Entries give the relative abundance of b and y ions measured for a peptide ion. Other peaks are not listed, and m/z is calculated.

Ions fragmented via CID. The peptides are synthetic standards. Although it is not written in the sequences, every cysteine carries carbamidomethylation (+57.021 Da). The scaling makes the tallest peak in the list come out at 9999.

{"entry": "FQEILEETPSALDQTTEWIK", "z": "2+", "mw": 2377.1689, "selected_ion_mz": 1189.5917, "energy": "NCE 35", "mz": [405.177,446.276,518.261,575.319,631.345,646.330,676.366,745.380,760.388,777.414,874.423,889.430,905.473,930.965,987.507,990.478,1020.500,1052.028,1087.531,1116.057,1133.584,1174.563,1204.621,1245.600,1291.653,1358.684,1388.706,1473.711,1489.753,1601.769,1618.796,1702.817,1747.839,1803.865,1860.923,1932.907,1974.007], "ab": [447,462,832,180,646,35,471,51,970,552,190,1390,771,144,322,3200,1600,297,148,324,1507,350,521,522,442,620,9999,356,3571,543,1634,159,1468,132,648,282,170], "annotation": ["b3","y3","b4","y4","b5","y11++","y5","y13++","b6","y6","y15++","b7","y7","y16++","y17++","b8","y8","y18++","b9","y19++","y9","b10","y10","b11","y11","b12","y12","b13","y13","b14","y14","b15","y15","b16","y16","b17","y17"]}

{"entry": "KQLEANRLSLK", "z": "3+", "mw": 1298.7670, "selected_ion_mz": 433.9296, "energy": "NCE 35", "mz": [129.084,147.113,174.118,250.147,257.161,260.197,308.711,347.229,365.732,370.245,401.251,420.738,460.313,465.772,477.280,499.287,520.796,522.314,570.325,577.338,586.343,616.414,684.367,730.457,801.494,840.469,930.537,953.553,1040.585,1043.621], "ab": [2091,1182,83,144,278,478,116,618,256,649,3838,279,412,800,709,962,1442,3669,878,9999,7724,216,206,65,107,54,114,11,16,67], "annotation": ["b2++","y1","y3++","b4++","b2","y2","y5++","y3","y6++","b3","y7++","b7++","y4","y8++","b8++","b4","b9++","y9++","b5","b10++","y10++","y5","b6","y6","y7","b7","y8","b8","b9","y9"]}

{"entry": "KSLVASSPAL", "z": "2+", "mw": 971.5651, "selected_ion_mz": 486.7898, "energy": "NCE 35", "mz": [203.139,216.134,250.166,300.192,329.218,337.198,385.724,387.224,421.243,428.287,474.256,499.324,545.293,586.356,644.361,673.388,757.445,770.441,841.478,844.477], "ab": [244,64,7,5532,344,25,857,3940,2661,4604,1942,2802,3579,4116,717,5458,112,315,9999,53], "annotation": ["y2","b2","b5++","y3","b3","b7++","b8++","y4","b9++","b4","y5","b5","y6","b6","y7","b7","y8","b8","b9","y9"]}

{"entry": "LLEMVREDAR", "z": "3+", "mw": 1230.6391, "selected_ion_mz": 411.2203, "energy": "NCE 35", "mz": [175.119,181.095,227.175,245.616,246.156,323.667,356.218,361.183,373.201,436.239,438.721,487.258,490.226,493.752,503.243,529.271,559.785,586.327,646.327,742.428,745.395], "ab": [207,14,6943,41,4768,469,703,103,1446,39,4394,404,241,827,645,71,9999,142,22,134,4], "annotation": ["y1","y3++","b2","y4++","y2","y5++","b3","y3","y6++","b7++","y7++","b4","y4","b8++","y8++","b9++","y9++","b5","y5","b6","y6"]}

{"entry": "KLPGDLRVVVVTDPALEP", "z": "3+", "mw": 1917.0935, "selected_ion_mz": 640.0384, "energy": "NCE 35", "mz": [242.186,245.113,256.147,339.239,358.197,390.740,396.261,429.234,440.274,489.808,511.287,526.287,539.343,588.877,696.914,704.414,742.362,745.440,761.927,780.473,780.959,790.438,837.501,838.965,841.430,879.541,895.507,902.022,940.499,978.609,1039.567,1077.678,1138.635,1176.746,1277.794,1392.821], "ab": [88,191,31,76,68,45,54,93,168,111,204,301,186,204,314,65,62,302,76,74,956,75,3869,578,76,20,132,9999,37,57,19,31,4,29,6,21], "annotation": ["b2","y2","b5++","b3","y3","b7++","b4","y4","b8++","b9++","b5","y5","b10++","b11++","b13++","y13++","y7","b14++","y14++","b7","b15++","y15++","b16++","y16++","y8","b8","y17++","b17++","y9","b9","y10","b10","y11","b11","b12","b13"]}

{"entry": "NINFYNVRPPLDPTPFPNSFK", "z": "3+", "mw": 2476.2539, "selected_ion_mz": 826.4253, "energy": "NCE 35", "mz": [248.132,294.181,342.177,370.192,381.213,418.719,469.243,489.246,495.256,511.264,517.769,559.791,575.282,592.309,608.317,631.824,652.309,664.859,680.351,722.373,728.877,739.377,766.352,770.899,806.928,836.430,856.462,865.420,869.949,913.483,937.478,943.483,992.010,1021.521,1034.531,1068.549,1092.547,1118.574,1149.557,1166.081,1182.113,1215.627,1262.642,1328.711,1359.694,1443.738,1456.747,1540.791,1641.838,1738.891], "ab": [179,39,1189,48,79,971,282,1841,264,566,1110,115,532,649,500,1152,1535,522,1269,2658,9999,1299,666,1070,5219,1889,2780,1622,1025,5175,229,956,852,4326,3510,7377,646,637,806,1618,584,209,58,253,73,492,197,142,87,46], "annotation": ["y4++","y2","b3","y6++","y3","y7++","y8++","b4","y4","b8++","y9++","b9++","y10++","y5","b10++","y11++","b5","b11++","y12++","b12++","y13++","y6","b6","b13++","y14++","y7","y15++","b7","b15++","y16++","y8","b16++","b17++","b8","y9","y18++","b19++","b9","y10","b20++","y20++","b10","y11","b11","y12","b12","y13","b13","b14","b15"]}

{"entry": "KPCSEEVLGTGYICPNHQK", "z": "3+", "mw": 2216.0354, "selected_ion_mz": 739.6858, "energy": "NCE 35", "mz": [226.155,237.112,263.640,275.171,312.167,366.155,386.186,392.182,412.230,415.689,448.724,472.231,473.218,500.742,526.273,530.256,551.266,558.766,579.777,602.260,609.290,623.326,637.801,661.308,694.343,717.850,731.303,743.877,783.357,797.866,808.398,830.371,872.920,896.441,903.413,916.436,943.455,1000.477,1035.972,1059.504,1101.525,1116.526,1158.546,1217.573,1274.595,1321.609,1387.679,1434.693,1486.747,1594.724,1615.790,1691.777,1805.820], "ab": [209,21,20,647,467,78,126,1770,755,342,1440,1033,398,196,662,1427,344,2898,966,452,1990,8959,4082,1665,2041,807,1254,121,9999,666,380,4196,459,6972,358,1431,3928,1931,3479,2486,1748,2854,2932,632,1343,2198,128,1240,19,329,13,7,10], "annotation": ["b2","b4++","y4++","y2","y5++","b6++","b3","y6++","y3","b7++","y7++","b8++","b4","b9++","y4","y8++","b10++","y9++","b11++","b5","y10++","y5","y11++","b12++","y12++","b13++","b6","y13++","y6","b14++","y14++","b7","y15++","y7","b16++","y16++","b8","b9","b18++","y8","b10","y9","b11","y10","y11","b12","y12","b13","y13","b14","y14","b15","b16"]}